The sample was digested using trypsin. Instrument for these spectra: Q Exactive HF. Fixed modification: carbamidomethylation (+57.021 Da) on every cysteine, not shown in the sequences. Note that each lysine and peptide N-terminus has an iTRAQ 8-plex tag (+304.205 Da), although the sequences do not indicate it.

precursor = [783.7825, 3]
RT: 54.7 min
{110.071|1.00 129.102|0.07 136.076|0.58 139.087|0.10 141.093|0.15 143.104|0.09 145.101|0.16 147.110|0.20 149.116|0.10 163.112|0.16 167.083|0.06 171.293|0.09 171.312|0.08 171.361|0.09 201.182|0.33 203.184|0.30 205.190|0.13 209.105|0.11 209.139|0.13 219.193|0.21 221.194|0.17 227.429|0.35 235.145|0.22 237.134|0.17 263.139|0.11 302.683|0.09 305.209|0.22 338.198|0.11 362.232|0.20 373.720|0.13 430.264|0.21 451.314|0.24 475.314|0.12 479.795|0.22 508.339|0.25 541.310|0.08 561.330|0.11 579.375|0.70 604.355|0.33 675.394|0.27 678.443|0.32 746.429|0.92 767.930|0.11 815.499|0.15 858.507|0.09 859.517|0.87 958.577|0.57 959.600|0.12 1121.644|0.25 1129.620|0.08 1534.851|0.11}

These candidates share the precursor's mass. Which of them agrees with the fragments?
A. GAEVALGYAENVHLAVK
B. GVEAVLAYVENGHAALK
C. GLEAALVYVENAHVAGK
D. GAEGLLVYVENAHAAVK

C fits best.

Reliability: almost certain, 99%
Peaks accounted for: 110.071 [immonium H]; 136.076 [immonium Y]; 209.139 [HV-CO internal]; 237.134 [HV internal]; 263.139 [VY internal]; 305.209 [tag ion]; 362.232 [b1+]; 451.314 [y1+]; 475.314 [b2+]; 508.339 [y2+]; 579.375 [y3+]; 604.355 [b3+]; 675.394 [b4+]; 678.443 [y4+]; 746.429 [b5+]; 815.499 [y5+]; 859.517 [b6+]; 958.577 [b7+]; 1121.644 [b8+]; 1129.620 [y8+]; 1534.851 [b12+]